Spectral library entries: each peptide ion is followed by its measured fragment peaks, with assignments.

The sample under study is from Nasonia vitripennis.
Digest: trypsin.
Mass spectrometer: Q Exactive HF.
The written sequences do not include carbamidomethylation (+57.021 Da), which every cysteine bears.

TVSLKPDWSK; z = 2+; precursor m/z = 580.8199
84.045:77
84.081:414 = imm. K-NH3
86.097:490 = imm. L/I
87.079:52
101.071:91
102.055:91
110.071:178
112.088:20
120.081:70
129.102:933 = y1-H2O
130.064:54
130.086:135 = y1-NH3
136.076:184
147.113:344 = y1
167.055:24
171.149:145
173.128:999 = a2
175.119:169
183.076:19
185.164:20
187.143:22
193.097:78
197.127:50
199.107:21
199.143:52
200.103:79
201.123:418 = b2
215.139:151
218.150:21
226.118:66
226.155:24 = internal KP
227.102:60
228.134:46
234.144:76 = y2
240.134:25
242.185:24 = internal LK
243.132:145
244.164:71
258.144:45
260.196:43
270.144:96 = b3-H2O
288.154:119 = b3
288.202:19
302.509:22
304.161:26
316.164:26
340.135:22
340.635:42
341.183:21 = internal KPD
357.179:21
362.239:26
383.228:50 = b4-H2O
389.210:20
399.165:22 = internal PDW
402.244:23
420.226:114 = y3
428.223:21
435.181:48
438.231:46
462.268:61
480.760:253 = y8++
505.204:19
507.139:108
511.708:22
514.207:67
526.721:44
530.296:50 = y9++
530.791:50
535.133:26
535.728:47
541.298:20
550.727:26
562.314:62
571.325:26
571.816:54 = precursor-H2O++
572.310:51 = precursor-NH3++
572.728:39
614.290:55 = y5-H2O
626.345:23
627.357:147
632.302:420 = y5
675.401:64
690.346:48
734.311:24
741.414:26 = b7
742.403:20
757.430:20
760.400:151 = y6
761.391:52
777.406:61
778.411:64
803.433:109
804.446:140
805.439:54
873.480:65 = y7
874.471:43
917.503:51
942.499:45 = y8-H2O
960.514:424 = y8
963.374:72
Probability correct: 99%

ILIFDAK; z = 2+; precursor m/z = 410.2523
69.071:27
70.066:63
72.081:124
84.081:77 = imm. K-NH3
86.097:999 = imm. L/I
102.055:12
104.053:12
107.717:11
110.071:13
120.081:170 = imm. F
127.086:54
129.102:95 = y1-H2O
130.086:29 = y1-NH3
136.076:37
143.118:29
147.112:70 = y1
157.133:15
159.091:12
175.118:76
187.087:27
187.144:23
199.180:313 = a2
200.139:11 = y2-H2O
201.123:32 = y2-NH3
218.150:147 = y2
227.175:141 = b2
233.164:102 = internal IF-CO
258.160:31
261.159:35 = internal IF
288.203:16
333.176:64 = y3
376.185:59 = internal IFD
419.239:46
480.245:84 = y4
488.315:12
533.282:70
559.356:101
560.352:16
593.329:122 = y5
706.412:42 = y6
Probability correct: 99%

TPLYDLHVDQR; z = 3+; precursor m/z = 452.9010
101.071:76 = imm. Q
102.055:77
110.071:366 = imm. H
113.071:31
120.081:555
129.102:627
130.064:63
130.086:142
131.081:231
136.075:471 = imm. Y
141.065:31
143.117:112
147.113:278
153.101:57
155.080:31
157.133:80
159.076:221
159.091:95
169.133:52
170.059:57
171.112:286 = a2
175.087:29
175.119:264 = y1
183.149:424
185.128:73
185.164:64
187.144:214
197.128:101
199.107:137 = b2
199.180:63
200.139:128
201.122:75
210.024:110
211.143:183
215.138:87
223.986:80
233.164:31
234.145:29
235.144:54
241.997:291
244.164:110
249.158:180
251.150:112
258.159:57
260.195:32
277.153:73
279.097:55
285.165:30 = y2-H2O
286.149:63 = y2-NH3
288.201:55
294.180:59 = b3-H2O
302.462:45
303.177:999 = y2
311.168:53
327.668:244 = y5++
352.160:80 = internal HVD
361.242:62
364.237:88
370.190:67
384.211:259 = y6++
392.179:130 = internal LYD
398.747:81
418.202:154 = y3
419.218:219 = y10+++
441.723:118 = y7++
443.248:29
462.235:31
465.243:63 = internal DLHV
474.328:57
477.236:31
489.233:166 = internal PLYD
503.291:91
517.271:327 = y4
523.254:395 = y8++
565.306:55
570.309:63
579.796:266 = y9++
599.303:31
602.312:32 = internal PLYDL
614.333:46
616.377:96
620.337:72
628.320:89 = y10++
642.334:33
644.441:182
645.434:76
654.331:236 = y5
678.354:141
719.409:110
723.377:32
743.326:94
745.494:106
746.470:29
767.409:134 = y6
790.446:49
797.384:33
798.396:33
856.417:77
882.440:146 = y7
1045.502:115 = y8
Probability correct: 99%